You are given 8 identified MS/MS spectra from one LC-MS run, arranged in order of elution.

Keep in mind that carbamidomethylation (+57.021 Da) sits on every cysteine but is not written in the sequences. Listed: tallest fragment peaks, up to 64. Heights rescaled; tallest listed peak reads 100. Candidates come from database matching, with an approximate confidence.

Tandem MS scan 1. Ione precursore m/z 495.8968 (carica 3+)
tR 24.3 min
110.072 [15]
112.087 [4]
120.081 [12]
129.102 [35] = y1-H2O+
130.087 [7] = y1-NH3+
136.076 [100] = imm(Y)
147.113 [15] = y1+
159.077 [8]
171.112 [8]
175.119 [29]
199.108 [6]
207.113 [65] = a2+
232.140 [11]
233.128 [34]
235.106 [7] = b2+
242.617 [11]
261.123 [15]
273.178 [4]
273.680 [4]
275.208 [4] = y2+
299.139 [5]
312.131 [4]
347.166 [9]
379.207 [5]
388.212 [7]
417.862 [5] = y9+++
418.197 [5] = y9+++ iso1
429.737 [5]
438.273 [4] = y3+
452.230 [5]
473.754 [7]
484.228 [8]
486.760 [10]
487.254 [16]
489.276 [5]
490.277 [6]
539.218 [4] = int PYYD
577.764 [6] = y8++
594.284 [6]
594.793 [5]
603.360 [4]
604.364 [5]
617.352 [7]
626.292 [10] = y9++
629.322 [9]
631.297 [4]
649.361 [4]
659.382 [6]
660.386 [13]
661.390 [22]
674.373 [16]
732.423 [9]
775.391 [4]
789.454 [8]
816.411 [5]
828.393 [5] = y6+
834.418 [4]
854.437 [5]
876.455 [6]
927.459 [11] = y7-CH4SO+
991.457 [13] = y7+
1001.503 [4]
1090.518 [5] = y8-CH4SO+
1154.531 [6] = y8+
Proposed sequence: AYPYYDM(+15.99)QYKK (prob. 99%)
Elemental formula: C70H96N14O20S; Bonds covered: 7 of 10

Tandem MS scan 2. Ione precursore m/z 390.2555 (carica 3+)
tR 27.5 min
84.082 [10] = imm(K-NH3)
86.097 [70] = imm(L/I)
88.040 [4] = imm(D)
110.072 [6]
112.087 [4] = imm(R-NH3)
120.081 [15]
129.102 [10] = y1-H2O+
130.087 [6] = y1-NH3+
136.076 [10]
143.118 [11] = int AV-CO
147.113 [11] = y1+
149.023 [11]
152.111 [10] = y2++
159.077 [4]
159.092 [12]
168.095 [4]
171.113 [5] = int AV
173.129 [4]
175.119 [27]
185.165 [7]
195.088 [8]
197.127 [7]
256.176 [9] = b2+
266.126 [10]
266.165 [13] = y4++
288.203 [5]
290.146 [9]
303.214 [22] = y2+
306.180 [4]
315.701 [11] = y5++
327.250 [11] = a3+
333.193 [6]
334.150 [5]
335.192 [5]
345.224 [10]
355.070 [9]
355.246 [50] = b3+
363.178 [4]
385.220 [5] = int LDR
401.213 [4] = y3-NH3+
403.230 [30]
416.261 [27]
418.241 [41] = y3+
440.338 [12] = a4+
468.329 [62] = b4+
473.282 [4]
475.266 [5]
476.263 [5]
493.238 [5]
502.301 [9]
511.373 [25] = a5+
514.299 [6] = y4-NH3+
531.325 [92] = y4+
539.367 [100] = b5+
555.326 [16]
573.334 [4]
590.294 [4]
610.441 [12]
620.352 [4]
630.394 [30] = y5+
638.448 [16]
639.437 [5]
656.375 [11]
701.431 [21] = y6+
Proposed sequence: RVVLAVLDRK (prob. 99%)
Elemental formula: C52H97N17O13; Bonds covered: 8 of 9
Likely interfering peptide: RVLADTVAAVR [z=3] - y1+ 175.12, y3+ 345.22, y4+ 416.26, b5+ 555.33, b6+ 656.38

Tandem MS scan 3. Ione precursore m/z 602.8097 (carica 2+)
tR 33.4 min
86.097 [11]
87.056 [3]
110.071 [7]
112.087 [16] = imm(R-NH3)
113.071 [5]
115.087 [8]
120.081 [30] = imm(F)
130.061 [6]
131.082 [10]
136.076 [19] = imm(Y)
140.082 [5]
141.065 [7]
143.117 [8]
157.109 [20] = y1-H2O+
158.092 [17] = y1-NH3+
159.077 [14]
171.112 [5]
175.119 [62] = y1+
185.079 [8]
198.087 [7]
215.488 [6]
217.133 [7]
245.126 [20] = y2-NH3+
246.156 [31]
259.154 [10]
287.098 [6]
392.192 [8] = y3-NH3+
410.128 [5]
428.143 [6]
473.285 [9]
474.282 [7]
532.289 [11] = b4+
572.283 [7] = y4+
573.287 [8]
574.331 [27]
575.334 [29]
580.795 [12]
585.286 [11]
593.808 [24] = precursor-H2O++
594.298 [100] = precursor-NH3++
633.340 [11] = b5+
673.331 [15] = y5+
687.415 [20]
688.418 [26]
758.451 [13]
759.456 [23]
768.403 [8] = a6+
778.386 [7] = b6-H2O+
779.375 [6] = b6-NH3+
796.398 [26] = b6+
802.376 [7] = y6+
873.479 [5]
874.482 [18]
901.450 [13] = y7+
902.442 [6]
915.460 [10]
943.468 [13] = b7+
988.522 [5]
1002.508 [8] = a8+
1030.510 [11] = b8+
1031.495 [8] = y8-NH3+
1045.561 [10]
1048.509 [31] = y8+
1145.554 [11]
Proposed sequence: RFVETYFSR (prob. 99%)
Elemental formula: C56H81N15O15; Bonds covered: 8 of 8

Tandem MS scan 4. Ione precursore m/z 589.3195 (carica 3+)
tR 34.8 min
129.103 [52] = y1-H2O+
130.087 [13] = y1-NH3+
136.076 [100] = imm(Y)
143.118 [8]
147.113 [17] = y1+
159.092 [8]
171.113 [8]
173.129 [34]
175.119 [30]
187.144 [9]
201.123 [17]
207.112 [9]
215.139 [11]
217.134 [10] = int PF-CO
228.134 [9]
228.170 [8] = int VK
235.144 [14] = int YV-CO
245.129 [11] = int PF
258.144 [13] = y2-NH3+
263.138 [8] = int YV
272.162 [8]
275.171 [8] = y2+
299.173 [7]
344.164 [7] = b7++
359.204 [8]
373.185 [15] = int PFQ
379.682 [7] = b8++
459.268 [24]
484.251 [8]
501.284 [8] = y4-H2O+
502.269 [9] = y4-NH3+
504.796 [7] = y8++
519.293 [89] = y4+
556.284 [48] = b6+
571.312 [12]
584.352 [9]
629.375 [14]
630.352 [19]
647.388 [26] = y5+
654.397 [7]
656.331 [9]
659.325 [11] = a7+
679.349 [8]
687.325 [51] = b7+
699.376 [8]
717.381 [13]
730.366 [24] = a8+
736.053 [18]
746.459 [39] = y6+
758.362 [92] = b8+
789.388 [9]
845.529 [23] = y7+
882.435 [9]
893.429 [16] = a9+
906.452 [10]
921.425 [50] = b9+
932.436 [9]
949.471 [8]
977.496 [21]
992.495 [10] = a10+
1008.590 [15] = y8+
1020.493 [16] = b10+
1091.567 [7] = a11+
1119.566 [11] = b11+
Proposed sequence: AREAGAMAYVVKPFQK (prob. 99%)
Elemental formula: C80H128N22O21S; Bonds covered: 9 of 15

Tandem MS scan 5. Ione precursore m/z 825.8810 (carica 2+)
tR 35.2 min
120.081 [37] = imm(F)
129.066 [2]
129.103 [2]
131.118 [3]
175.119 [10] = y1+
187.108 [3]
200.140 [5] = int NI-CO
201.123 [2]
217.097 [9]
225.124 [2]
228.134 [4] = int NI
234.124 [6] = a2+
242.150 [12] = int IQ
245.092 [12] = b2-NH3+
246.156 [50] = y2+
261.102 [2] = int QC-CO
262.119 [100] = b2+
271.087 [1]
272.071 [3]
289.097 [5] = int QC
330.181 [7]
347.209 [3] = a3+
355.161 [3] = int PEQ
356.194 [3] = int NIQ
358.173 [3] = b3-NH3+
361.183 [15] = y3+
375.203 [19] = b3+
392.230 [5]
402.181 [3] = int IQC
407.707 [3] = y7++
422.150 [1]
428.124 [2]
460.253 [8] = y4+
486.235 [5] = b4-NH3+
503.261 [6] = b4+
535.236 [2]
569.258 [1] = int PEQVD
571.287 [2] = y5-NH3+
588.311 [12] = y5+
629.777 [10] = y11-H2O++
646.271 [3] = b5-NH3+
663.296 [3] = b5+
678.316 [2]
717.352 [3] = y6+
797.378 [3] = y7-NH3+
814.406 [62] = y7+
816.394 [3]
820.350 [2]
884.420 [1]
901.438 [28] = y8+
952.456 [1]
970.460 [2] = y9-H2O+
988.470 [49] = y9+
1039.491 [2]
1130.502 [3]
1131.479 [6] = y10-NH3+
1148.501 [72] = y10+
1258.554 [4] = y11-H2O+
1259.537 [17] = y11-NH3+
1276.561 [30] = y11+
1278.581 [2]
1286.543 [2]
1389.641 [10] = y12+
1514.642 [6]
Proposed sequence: FNIQCSSPEQVDAR (prob. 99%)
Elemental formula: C68H107N21O25S; Bonds covered: 12 of 13

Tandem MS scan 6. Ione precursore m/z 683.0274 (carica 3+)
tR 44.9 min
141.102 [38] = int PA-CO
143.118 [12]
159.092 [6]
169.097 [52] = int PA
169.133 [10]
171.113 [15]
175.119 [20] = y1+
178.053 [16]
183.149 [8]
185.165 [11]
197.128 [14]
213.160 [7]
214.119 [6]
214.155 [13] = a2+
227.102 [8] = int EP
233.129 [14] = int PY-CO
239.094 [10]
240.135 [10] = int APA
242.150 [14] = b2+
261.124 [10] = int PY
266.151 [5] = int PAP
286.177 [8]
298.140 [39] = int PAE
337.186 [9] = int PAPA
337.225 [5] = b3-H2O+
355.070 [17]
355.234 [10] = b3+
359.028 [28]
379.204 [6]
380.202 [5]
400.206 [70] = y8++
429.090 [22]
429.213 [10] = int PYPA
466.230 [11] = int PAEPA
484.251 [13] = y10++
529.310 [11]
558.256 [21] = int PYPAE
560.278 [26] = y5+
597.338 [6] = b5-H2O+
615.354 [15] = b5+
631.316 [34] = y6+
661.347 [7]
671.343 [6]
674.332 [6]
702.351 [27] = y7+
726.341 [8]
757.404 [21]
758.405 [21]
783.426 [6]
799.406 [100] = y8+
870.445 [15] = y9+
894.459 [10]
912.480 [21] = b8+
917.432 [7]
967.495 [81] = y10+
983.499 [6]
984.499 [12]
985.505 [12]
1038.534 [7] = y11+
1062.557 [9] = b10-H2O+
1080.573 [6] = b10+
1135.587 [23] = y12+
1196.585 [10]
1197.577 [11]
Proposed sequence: QILPYPAEPAPAPAAGAQER (prob. 99%)
Elemental formula: C92H143N25O28; Bonds covered: 12 of 19

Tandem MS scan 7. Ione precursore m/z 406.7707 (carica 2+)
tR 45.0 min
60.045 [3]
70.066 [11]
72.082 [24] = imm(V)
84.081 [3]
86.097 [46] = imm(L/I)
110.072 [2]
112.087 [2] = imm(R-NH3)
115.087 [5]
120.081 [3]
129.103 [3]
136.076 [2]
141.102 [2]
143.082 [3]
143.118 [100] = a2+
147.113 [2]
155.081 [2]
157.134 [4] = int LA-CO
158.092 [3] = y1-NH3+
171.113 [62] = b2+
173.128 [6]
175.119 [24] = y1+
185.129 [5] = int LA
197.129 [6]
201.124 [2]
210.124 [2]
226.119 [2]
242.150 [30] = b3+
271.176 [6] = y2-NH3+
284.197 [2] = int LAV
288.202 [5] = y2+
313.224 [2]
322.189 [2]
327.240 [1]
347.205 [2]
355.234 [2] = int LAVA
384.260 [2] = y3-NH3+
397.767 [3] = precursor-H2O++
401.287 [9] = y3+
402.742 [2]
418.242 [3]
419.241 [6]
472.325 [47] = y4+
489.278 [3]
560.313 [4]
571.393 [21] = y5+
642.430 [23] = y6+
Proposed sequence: GLAVAILR (prob. 99%)
Elemental formula: C37H69N11O9; Bonds covered: 6 of 7

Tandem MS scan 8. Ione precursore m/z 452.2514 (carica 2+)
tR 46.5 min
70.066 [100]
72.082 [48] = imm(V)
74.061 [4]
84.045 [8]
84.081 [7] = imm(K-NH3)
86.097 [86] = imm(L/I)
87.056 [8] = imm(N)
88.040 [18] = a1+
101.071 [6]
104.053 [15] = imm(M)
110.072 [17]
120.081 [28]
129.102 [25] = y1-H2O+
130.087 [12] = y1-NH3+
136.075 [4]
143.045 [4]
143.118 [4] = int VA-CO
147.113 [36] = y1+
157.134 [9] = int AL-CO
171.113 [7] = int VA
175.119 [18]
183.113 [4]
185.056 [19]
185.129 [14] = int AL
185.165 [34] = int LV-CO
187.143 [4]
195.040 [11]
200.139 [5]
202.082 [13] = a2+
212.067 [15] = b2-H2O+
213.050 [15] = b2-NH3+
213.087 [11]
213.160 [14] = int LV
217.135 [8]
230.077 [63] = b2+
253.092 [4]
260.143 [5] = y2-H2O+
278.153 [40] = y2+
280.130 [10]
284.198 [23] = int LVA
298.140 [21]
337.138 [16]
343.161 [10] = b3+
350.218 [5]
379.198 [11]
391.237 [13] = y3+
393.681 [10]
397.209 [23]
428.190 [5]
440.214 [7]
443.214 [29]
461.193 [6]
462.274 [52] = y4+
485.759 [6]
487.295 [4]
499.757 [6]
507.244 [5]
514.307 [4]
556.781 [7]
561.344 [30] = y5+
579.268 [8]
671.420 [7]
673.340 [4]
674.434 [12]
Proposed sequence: DNLVALMK (prob. 99%)
Elemental formula: C39H70N10O12S; Bonds covered: 6 of 7

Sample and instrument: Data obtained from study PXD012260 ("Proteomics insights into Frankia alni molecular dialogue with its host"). Source organism: Frankia alni ACN14a. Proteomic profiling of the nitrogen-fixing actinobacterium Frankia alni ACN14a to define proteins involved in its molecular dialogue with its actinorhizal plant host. Conditions of this sample: strain: ACN14a. Digestion enzyme: trypsin. MS used: Q Exactive.